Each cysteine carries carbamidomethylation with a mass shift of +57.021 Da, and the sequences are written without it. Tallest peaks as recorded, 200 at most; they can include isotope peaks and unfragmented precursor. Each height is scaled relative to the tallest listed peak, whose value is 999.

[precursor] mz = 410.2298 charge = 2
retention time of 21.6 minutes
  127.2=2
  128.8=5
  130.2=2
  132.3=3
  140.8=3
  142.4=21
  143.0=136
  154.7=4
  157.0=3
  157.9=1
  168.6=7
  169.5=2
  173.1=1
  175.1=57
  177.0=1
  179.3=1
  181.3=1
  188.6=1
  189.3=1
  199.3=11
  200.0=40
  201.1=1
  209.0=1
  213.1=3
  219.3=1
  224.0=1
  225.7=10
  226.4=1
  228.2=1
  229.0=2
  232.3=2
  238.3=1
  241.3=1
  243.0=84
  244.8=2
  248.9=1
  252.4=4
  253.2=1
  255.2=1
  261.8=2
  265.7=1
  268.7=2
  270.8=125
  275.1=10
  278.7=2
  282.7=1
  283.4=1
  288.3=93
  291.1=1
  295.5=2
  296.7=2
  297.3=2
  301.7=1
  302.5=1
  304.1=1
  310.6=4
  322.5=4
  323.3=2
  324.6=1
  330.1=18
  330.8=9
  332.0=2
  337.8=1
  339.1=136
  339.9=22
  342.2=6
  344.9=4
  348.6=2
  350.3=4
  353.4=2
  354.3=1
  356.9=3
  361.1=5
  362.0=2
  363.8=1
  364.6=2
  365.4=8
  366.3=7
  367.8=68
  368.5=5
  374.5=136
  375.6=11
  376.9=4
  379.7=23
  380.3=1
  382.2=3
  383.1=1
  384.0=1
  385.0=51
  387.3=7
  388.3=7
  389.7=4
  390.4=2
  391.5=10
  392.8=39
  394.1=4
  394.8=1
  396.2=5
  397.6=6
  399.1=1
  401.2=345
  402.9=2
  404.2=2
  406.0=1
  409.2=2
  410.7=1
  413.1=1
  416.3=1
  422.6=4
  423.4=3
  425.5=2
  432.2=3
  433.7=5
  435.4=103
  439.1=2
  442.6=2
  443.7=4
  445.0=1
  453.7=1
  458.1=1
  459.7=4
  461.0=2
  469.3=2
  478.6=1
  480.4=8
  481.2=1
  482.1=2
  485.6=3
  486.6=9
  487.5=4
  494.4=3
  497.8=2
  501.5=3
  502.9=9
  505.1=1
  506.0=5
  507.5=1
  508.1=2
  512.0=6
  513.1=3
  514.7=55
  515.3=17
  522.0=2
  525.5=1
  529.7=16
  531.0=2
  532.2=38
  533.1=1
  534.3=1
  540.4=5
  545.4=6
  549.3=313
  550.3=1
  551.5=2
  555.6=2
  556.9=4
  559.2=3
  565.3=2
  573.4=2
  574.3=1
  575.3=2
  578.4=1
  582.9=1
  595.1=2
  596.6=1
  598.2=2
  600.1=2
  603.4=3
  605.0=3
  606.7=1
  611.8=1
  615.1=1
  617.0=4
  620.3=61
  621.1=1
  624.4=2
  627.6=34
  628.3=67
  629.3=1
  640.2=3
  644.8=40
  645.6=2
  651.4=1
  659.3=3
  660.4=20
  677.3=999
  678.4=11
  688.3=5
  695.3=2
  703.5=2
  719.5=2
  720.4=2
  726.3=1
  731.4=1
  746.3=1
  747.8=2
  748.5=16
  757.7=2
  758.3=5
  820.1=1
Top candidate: AAGANFLR, 0.99
Chemical formula: C36H58N12O10 | Theoretical neutral mass: 818.4399 Da | Error: +6.3 ppm | Share of listed intensity explained: 76% | Bonds covered: 7 of 7 | Measured neutral mass: 818.445 Da | Order not shown by the fragments: none
Marked peaks: b2 143.0, y1 175.1, b3 200.0, a4 243.0, b4 270.8, y2 288.3, y6²⁺ 339.1, y7²⁺ 374.5, b5 385.0, p-H2O²⁺ 401.2, y3 435.4, y4 549.3, y4 iso1 550.3, y5 620.3, b7-NH3 628.3, b7-NH3 iso1 629.3, y6 677.3, y6 iso1 678.4

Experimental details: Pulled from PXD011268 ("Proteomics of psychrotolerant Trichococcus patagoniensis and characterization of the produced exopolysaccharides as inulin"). The sample material stems from Trichococcus patagoniensis. Recorded for this sample: strain: DSM 18806T; material: cells; treatment: growth at 0 °C; extract: French press lysate, in-gel tryptic digest; fraction: gel slice c. The sample was digested using trypsin. Acquired on LTQ Orbitrap with CID. Fragment m/z values are accurate only to about 0.5.